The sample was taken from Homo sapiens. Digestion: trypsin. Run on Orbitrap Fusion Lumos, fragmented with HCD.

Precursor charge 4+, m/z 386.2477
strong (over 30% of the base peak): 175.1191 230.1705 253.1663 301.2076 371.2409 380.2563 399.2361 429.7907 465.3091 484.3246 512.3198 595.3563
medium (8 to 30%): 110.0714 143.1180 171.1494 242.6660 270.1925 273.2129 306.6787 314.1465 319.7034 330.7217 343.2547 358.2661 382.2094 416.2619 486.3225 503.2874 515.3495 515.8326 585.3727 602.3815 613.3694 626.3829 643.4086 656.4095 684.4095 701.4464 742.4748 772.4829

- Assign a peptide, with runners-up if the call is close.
  1) IRELTAVVQK[TMT6plex]R	99%

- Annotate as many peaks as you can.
  y1 175.1191 | tag ion 230.1705 | b2-17 253.1663 | b2 270.1925 | y3^2 330.7217 | a3 371.2409 | y4^2 380.2563 | b3-17 382.2094 | b3 399.2361 | y5^2 429.7907 | y6^2 465.3091 | a4 484.3246 | internal QK[TMT6plex] 486.3225 | b4 512.3198 | y2-17 515.3495 | y7^2 515.8326 | a5 585.3727 | b5-18 595.3563 | b5 613.3694 | y3-17 643.4086 | a6 656.4095 | b6 684.4095 | y4-17 742.4748

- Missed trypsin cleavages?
  Yes: after R2 and K10 (2 in all).

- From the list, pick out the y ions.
  y1, y3, y4, y5, y6 and y7.

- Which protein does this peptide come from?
  Small ribosomal subunit protein uS3 (RPS3, P23396), residues 66 to 76.

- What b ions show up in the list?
  b2, b3, b4, b5 and b6.